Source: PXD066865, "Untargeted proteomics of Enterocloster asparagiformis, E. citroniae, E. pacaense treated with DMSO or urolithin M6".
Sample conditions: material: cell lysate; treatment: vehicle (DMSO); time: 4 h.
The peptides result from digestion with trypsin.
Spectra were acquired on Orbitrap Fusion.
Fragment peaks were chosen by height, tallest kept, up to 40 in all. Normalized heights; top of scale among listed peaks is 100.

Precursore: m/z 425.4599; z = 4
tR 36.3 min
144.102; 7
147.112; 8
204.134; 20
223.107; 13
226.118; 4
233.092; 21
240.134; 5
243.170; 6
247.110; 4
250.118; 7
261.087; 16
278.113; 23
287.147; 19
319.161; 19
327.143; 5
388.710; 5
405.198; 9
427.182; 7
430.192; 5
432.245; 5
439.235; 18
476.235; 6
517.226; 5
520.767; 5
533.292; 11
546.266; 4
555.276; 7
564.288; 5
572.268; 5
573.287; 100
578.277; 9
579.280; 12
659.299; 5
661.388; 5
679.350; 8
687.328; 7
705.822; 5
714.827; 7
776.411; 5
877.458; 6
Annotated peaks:
y1	147.112
y2	204.134
y3	319.161
y4	432.245
y5	533.292
y6	661.388
y7	776.411
y7++	388.710
y8	877.458
y8++	439.235
y9++	520.767
y10++	564.288
y13++	714.827
b6	572.268
b7	659.299
y10-H2O++	555.276
y13-H2O++	705.822
int. KDGE	430.192
Interpretation: AAKDGESYTDKTIN[Deamidated]GK
Probability: 0.99
PTMs: deamidation on N14; Theoretical neutral mass: 1697.8108 Da; Protein match: Cell wall-binding repeat protein (CLOSTASPAR_06705, C0DBP8); Location: 178-193; Organism: [Clostridium] asparagiforme; Neutral mass: 1697.810 Da; Residues the ladder does not order: A1-K3, D4-E6